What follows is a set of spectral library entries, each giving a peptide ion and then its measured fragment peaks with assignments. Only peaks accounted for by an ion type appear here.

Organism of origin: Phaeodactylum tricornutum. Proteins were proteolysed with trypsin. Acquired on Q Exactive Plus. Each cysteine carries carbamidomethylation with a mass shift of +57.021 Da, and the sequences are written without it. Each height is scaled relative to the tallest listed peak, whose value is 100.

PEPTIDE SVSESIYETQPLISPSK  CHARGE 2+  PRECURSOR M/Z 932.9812
129.10  20 [y1-H2O];
130.09  8 [y1-NH3];
136.08  28 [Y immonium];
147.11  11 [y1];
159.11  45 [a2];
173.13  6 [int(SI-CO)];
183.11  7 [int(SI-H2O)];
185.09  10 [int(SP)];
187.11  32 [b2];
199.07  14 [int(SE-H2O)];
201.12  12 [int(SI)];
211.14  9 [int(PL)];
217.08  25 [int(SE)];
230.11  8 [int(TQ)];
234.14  12 [y2];
256.13  16 [b3-H2O];
274.14  14 [b3];
286.10  37 [int(SES-H2O)];
293.11  9 [int(YE)];
304.11  25 [int(SES)];
324.23  7 [int(PLI)];
331.20  44 [y3];
385.17  17 [b4-H2O];
400.22  8 [y4-H2O];
411.26  10 [int(PLIS)];
418.23  100 [y4];
472.20  21 [b5-H2O];
490.21  8 [b5];
531.31  15 [y5];
585.29  7 [b6-H2O];
741.45  69 [y7];
852.48  10 [y8-NH3];
869.51  7 [y8];
970.56  29 [y9];
1099.60  33 [y10];
1244.65  6 [y11-H2O];
1262.66  75 [y11];
1375.75  13 [y12];
1462.77  18 [y13]
Certainty: very high, 99%

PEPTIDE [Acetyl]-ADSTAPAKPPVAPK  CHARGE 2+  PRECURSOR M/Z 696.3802
114.06  13 [b1];
129.10  61 [y1-H2O];
130.09  12 [y1-NH3];
147.11  22 [y1];
226.15  14 [y2-H2O];
229.08  33 [b2];
244.16  77 [y2];
288.12  10 [a3];
297.19  44 [y3-H2O];
298.10  33 [b3-H2O];
315.20  17 [y3];
316.11  14 [b3];
365.22  29 [int(PPVA)];
399.15  84 [b4-H2O];
452.78  34 [y9++];
470.19  31 [b5-H2O];
590.36  17 [int(PAKPPV)];
608.37  100 [y6];
736.47  12 [y7];
904.56  94 [y9];
975.59  20 [y10]
Certainty: very high, 99%

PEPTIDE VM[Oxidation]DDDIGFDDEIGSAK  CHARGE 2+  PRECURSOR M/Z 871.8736
120.08  42 [F immonium];
129.10  37 [y1-H2O];
130.09  6 [y1-NH3];
147.11  17 [y1];
171.11  5 [int(IG)];
183.11  15 [b2-CH4SO];
200.14  12 [y2-H2O];
201.12  14 [y2-NH3];
218.15  12 [y2];
247.11  42 [b2];
263.07  21 [int(M[Oxidation]D)];
298.14  12 [b3-CH4SO];
305.18  11 [y3];
344.19  6 [y4-H2O];
346.09  11 [int(DDD)];
362.14  16 [b3];
362.20  66 [y4];
378.10  14 [int(M[Oxidation]DD)];
413.17  5 [b4-CH4SO];
475.29  24 [y5];
493.12  34 [int(M[Oxidation]DDD)];
528.19  14 [b5-CH4SO];
592.19  22 [b5];
604.33  19 [y6];
641.27  6 [b6-CH4SO];
719.36  17 [y7];
834.37  21 [y8];
839.88  12 [p-CH4SO++];
981.45  17 [y9];
1020.47  5 [y10-H2O];
1038.48  100 [y10];
1151.56  27 [y11];
1266.58  21 [y12];
1496.62  30 [y14]
Certainty: very high, 99%